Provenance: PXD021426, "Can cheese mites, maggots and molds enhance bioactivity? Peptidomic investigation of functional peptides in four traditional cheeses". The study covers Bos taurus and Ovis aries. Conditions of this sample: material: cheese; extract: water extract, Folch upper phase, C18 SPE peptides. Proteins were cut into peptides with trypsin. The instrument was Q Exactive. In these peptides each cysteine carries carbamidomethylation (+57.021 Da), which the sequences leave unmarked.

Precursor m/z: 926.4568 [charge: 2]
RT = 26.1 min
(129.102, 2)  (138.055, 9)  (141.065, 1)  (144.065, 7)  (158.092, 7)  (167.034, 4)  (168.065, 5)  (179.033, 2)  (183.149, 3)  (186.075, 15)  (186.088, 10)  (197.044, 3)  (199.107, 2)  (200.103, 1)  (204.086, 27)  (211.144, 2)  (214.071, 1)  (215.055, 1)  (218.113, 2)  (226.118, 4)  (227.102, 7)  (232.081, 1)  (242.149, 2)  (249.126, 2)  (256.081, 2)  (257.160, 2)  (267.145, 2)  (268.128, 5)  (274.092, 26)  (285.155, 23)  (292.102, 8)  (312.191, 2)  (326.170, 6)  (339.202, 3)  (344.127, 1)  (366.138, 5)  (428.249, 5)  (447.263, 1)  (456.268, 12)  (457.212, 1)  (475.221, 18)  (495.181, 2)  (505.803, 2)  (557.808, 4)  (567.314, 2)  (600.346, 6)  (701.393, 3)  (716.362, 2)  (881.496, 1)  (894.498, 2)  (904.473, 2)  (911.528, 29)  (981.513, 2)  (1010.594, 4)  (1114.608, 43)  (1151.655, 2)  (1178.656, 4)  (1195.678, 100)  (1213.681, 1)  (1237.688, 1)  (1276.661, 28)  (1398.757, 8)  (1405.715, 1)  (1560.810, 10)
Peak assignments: {"600.346": "y5", "701.393": "y6", "911.528": "y8", "456.268": "y8^2+", "1010.594": "y9", "505.803": "y9^2+", "186.088": "b2", "285.155": "b3", "894.498": "y8-NH3", "447.263": "y8-H2O^2+", "267.145": "b3-H2O", "268.128": "b3-NH3", "158.092": "a2", "257.160": "a3", "138.055": "ox HexNAc fragment", "144.065": "ox HexNAc fragment", "168.065": "ox HexNAc-2H2O", "186.075": "ox HexNAc-H2O", "204.086": "ox HexNAc", "274.092": "ox NeuAc-H2O", "292.102": "ox NeuAc", "366.138": "ox HexHexNAc", "1195.678": "Y0", "1398.757": "Y1", "183.149": "internal PI-CO", "199.107": "internal TP", "211.144": "internal PI", "312.191": "internal PIT"}
Best candidate: NAVPITPTLNR with O-linked sugar of composition HexNAc1Hex1NeuAc1 (+656.228 Da) (unlocalised), very likely